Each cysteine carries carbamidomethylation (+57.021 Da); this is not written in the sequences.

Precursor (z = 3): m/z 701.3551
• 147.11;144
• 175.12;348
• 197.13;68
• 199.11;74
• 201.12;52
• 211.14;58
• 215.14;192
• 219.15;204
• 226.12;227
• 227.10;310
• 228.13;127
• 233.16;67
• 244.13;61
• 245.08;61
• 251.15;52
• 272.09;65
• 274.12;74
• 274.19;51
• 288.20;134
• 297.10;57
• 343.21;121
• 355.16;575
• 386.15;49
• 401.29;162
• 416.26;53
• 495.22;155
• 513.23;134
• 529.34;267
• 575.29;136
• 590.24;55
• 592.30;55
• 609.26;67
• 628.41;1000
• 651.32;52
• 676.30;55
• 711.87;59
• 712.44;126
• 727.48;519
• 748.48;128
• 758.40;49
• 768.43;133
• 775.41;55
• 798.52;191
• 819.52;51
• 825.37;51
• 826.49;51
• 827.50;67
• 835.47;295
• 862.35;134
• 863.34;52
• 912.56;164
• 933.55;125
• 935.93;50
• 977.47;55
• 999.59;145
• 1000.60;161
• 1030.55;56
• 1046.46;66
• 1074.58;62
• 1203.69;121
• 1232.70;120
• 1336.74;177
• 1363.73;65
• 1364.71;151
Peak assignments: 628.41 -> y5+ | 355.16 -> internal-PEQ | 727.48 -> y6+ | 175.12 -> y1+ | 529.34 -> y4+ | 798.52 -> y7+ | 912.56 -> y8+ | 401.29 -> y3+ | 1000.60 -> y9+ 13C | 495.22 -> b5-H2O+ | 999.59 -> y9+ | 288.20 -> y2+ | 513.23 -> b5+ | 228.13 -> a3+ | 1203.69 -> y11+ | 1363.73 -> y12+ | 590.24 -> internal-PQCGF | 386.15 -> internal-PQC
Match: GTPEQPQCGFSNAVVQILR via the M+1 peak, fairly high, 90%
Mods: only the fixed ones | Observed mass: 2101.043 Da (M+1 peak) | Order taken from the database: G1-Q5, P6-Q7, G9-F10

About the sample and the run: The biological source of the sample is Homo sapiens. Sample details: material: colon mucosa biopsy; clinical group: rheumatoid arthritis, gastrointestinal healthy; method: label-free LC-MS/MS, Q Exactive Plus, positive DDA. Digestion was done with trypsin. The spectra were recorded with HCD fragmentation.